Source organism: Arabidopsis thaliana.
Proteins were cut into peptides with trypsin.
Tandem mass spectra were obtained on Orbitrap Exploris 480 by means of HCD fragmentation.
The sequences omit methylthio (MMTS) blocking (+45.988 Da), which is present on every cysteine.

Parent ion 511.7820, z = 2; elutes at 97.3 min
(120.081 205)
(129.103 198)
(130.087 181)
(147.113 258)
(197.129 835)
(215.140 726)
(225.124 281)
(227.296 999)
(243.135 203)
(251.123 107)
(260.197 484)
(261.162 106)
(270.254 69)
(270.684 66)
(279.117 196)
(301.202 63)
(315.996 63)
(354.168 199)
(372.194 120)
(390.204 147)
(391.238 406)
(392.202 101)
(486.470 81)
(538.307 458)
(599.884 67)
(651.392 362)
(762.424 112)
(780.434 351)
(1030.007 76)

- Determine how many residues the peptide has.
  8 amino acid residues.

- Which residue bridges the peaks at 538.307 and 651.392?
  With a residue mass of 113.084, leucine or isoleucine (L/I) matches the gap of 113.085.

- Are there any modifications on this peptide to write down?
  No modification to report.

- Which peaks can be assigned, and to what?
  120.081 (imm(F)) | 129.103 (y1-H2O) | 130.087 (y1-NH3) | 147.113 (y1) | 215.140 (a2) | 225.124 (b2-H2O) | 243.135 (b2) | 251.123 (int FM-CO) | 260.197 (y2) | 261.162 (int LF) | 279.117 (int FM) | 354.168 (b3-H2O) | 372.194 (int ELF-H2O) | 390.204 (int ELF) | 391.238 (y3) | 392.202 (int LFM) | 538.307 (y4) | 651.392 (y5) | 762.424 (y6-H2O) | 780.434 (y6)

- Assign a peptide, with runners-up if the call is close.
  ELELFMLK
Probability: 0.99
Runners-up: nothing close

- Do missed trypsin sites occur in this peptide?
  It has none.

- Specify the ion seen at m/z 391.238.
  Assignment for m/z 391.238: y3, i.e. the last 3 residues (MLK), charge 1+.

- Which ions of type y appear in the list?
  y1, y2, y3, y4, y5 and y6.